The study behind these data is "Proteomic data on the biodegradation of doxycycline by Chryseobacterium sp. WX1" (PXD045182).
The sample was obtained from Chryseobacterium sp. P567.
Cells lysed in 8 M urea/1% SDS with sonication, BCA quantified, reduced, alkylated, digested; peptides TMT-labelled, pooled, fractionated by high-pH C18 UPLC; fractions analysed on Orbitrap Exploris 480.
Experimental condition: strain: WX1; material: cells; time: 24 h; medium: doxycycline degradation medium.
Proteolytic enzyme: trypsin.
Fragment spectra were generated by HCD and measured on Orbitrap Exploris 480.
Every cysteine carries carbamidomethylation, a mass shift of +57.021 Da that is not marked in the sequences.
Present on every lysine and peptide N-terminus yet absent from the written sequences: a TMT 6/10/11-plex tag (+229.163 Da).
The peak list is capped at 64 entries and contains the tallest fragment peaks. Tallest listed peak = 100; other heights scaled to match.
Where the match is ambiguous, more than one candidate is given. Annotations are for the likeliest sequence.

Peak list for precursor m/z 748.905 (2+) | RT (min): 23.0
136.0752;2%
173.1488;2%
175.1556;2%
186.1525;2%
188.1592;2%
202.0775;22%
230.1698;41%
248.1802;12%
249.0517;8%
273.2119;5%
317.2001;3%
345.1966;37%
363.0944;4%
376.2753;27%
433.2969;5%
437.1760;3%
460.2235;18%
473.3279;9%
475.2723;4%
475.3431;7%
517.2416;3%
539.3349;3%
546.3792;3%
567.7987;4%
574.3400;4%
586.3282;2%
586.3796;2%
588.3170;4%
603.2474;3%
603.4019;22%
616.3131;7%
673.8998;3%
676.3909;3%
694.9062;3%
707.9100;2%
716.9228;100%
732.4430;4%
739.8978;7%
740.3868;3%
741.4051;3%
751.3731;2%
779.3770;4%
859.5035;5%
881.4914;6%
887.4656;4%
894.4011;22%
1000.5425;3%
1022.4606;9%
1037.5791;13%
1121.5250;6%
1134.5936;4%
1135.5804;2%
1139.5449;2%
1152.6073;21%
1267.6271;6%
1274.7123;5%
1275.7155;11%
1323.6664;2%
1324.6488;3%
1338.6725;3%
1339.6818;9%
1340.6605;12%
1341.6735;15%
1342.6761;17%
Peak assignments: 376.2753 -> y1 | 475.3431 -> y2 | 603.4019 -> y3 | 881.4914 -> y5 | 1037.5791 -> y7 | 1152.6073 -> y8 | 345.1966 -> b1 | 460.2235 -> b2 | 517.2416 -> b3 | 616.3131 -> b4 | 779.3770 -> b5 | 894.4011 -> b6 | 1022.4606 -> b7 | 1121.5250 -> b8 | 586.3796 -> y3-NH3 | 1134.5936 -> y8-H2O | 1135.5804 -> y8-NH3 | 567.7987 -> y8-H2O²⁺ | 317.2001 -> a1 | 588.3170 -> a4 | 739.8978 -> prec-H2O²⁺ | 740.3868 -> prec-NH3²⁺ | 136.0752 -> imm(Y) | 230.1698 -> tag ion
Sequence: N(+0.98)N(+0.98)GVYDQVK, 0.99
Modified residues: deamidation on N1 and deamidation on N2
Elemental formula: C60[13C]8H107N13[15N]2O22
Intensity explained: 47%
Cleavages seen: 8 of 8
Measured neutral mass: 1495.795 Da
Order not shown by the fragments: none